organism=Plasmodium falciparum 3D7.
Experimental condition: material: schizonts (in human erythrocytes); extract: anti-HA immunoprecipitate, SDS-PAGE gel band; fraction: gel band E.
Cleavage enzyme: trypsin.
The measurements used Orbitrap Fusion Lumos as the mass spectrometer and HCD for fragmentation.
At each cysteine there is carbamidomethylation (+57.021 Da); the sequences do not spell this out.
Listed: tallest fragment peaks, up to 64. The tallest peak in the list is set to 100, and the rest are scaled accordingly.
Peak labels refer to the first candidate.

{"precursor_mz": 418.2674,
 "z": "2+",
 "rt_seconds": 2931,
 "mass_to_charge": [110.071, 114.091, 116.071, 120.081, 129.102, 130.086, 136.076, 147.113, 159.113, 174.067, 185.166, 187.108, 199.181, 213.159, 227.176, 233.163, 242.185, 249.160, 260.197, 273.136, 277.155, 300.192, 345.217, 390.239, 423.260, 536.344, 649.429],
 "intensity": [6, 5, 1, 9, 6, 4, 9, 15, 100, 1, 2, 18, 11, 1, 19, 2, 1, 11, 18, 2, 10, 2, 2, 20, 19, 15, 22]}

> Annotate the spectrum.
147.113 is y1, 260.197 is y2, 423.260 is y3, 536.344 is y4, 649.429 is y5, 187.108 is b2, 300.192 is b3, 129.102 is y1-H2O, 130.086 is y1-NH3, 242.185 is y2-H2O, 159.113 is a2, 185.166 is int. VI-CO, 199.181 is int. II-CO, 213.159 is int. VI, 227.176 is int. II, 249.160 is int. IY-CO, 277.155 is int. IY, 390.239 is int. IIY, 136.076 is Y immonium

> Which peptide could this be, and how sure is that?
SVIIYIK
Assignment confidence: very high
Close rivals: -

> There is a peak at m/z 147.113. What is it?
The annotation at m/z 147.113 is y1, which stands for the last residue (K), charge 1+.

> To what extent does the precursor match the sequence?
-1.5 ppm, based on a calculated m/z of 418.2680.

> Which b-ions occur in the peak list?
b2 and b3.